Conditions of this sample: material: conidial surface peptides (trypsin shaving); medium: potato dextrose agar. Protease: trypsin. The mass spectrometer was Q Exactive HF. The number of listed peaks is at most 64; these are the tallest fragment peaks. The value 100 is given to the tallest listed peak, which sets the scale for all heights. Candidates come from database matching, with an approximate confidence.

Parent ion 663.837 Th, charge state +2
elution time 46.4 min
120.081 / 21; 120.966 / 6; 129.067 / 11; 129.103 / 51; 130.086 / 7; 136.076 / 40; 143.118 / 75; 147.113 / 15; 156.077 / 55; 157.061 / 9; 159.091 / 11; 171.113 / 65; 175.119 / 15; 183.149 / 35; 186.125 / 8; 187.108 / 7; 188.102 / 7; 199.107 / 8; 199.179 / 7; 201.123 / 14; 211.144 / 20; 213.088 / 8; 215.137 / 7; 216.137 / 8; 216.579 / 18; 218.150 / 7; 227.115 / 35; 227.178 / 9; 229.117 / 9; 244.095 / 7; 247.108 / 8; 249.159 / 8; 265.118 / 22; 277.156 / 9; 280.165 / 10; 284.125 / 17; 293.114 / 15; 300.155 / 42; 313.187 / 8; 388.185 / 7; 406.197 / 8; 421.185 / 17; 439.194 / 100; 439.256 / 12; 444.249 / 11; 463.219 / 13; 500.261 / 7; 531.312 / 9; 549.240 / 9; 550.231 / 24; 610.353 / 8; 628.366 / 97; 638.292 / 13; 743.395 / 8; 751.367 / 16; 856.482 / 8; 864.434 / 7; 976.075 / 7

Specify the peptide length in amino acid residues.
It has 12 residues.

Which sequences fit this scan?
AVEYILAQPDAH (near certain, 99%)

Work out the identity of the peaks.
[(136.08, "Imm-Y"), (143.12, "a(2)"), (156.08, "y(1)"), (171.11, "b(2)"), (199.18, "internal IL-CO"), (201.12, "internal VE-CO"), (213.09, "internal PD"), (227.12, "y(2)"), (227.18, "internal IL"), (229.12, "internal VE"), (249.16, "internal YI-CO"), (265.12, "internal EY-CO"), (277.16, "internal YI"), (284.13, "internal PDA"), (293.11, "internal EY"), (300.16, "b(3)"), (313.19, "internal LAQ"), (388.19, "internal EYI-H2O"), (406.20, "internal EYI"), (421.19, "y(4)-H2O"), (439.19, "y(4)"), (463.22, "b(4)"), (549.24, "y(5)-H2O"), (550.23, "y(5)-NH3"), (638.29, "y(6)"), (751.37, "y(7)")]
Looks chimeric with: SSSPLIDPPSLSK/2 at m/z 664.36, with y(1) 147.11, y(5) 531.31, y(6) 628.37, y(7) 743.40, y(8) 856.48